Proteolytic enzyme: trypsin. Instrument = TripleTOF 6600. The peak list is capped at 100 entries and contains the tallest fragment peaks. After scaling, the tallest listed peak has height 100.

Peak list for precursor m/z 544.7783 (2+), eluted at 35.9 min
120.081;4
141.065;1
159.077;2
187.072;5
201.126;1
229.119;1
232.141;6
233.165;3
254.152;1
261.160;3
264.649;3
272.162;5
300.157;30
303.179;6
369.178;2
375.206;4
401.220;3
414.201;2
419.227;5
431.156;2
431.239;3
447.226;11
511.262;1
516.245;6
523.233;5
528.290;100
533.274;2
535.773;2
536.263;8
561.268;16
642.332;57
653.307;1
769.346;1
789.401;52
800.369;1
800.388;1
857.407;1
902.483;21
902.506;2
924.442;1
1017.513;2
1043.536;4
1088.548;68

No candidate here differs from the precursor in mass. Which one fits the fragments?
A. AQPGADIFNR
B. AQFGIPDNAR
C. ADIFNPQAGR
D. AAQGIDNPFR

The answer is C.

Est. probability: 99%
Assignments: Imm-F at 120.081; a2+ at 159.077; b2+ at 187.072; internal DI-CO at 201.126; internal DI at 229.119; y2+ at 232.141; internal IF-CO at 233.165; internal IF at 261.160; y5++ at 264.649; a3+ at 272.162; b3+ at 300.157; y3+ at 303.179; internal IFN at 375.206; a4+ at 419.227; y4+ at 431.239; b4+ at 447.226; y5-NH3+ at 511.262; y5+ at 528.290; a5+ at 533.274; precursor-H2O++ at 535.773; precursor-NH3++ at 536.263; b5+ at 561.268; y6+ at 642.332; b7-NH3+ at 769.346; y7+ at 789.401; b8+ at 857.407; y8+ at 902.483; y9+ at 1017.513; precursor+ at 1088.548